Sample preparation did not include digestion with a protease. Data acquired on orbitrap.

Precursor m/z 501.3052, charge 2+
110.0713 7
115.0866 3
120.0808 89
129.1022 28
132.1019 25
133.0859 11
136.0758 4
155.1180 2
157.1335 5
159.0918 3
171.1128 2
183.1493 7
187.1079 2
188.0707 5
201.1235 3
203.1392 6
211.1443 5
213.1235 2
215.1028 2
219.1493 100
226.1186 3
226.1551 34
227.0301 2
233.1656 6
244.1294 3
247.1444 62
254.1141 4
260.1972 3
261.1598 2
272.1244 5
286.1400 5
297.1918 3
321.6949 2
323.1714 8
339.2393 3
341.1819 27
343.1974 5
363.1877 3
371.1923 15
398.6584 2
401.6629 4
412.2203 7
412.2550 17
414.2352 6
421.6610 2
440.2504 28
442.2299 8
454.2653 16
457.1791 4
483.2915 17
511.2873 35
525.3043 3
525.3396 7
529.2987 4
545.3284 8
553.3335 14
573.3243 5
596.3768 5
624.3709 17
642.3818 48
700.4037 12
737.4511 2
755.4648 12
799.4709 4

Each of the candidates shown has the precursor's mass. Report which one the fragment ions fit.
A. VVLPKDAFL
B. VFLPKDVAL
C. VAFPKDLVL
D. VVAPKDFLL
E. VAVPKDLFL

B; VFLPKDVAL. Totals of matched b and y ions: 1 for A, 9 for B, 2 for C, 1 for D and 2 for E.

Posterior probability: 0.99
Annotated peaks:
132.1019	y1
203.1392	y2
545.3284	y5
642.3818	y6
321.6949	y6++
755.4648	y7
247.1444	b2
700.4037	b6
799.4709	b7
624.3709	y6-H2O
737.4511	y7-H2O
219.1493	a2
171.1128	internal VA
183.1493	internal LP-CO
187.1079	internal DV-CO
211.1443	internal LP
215.1028	internal DV
226.1551	internal PK
233.1656	internal FL-CO
244.1294	internal KD
261.1598	internal FL
286.1400	internal DVA
339.2393	internal LPK
341.1819	internal PKD
343.1974	internal KDV
414.2352	internal KDVA
440.2504	internal PKDV
454.2653	internal LPKD
511.2873	internal PKDVA
120.0808	imm F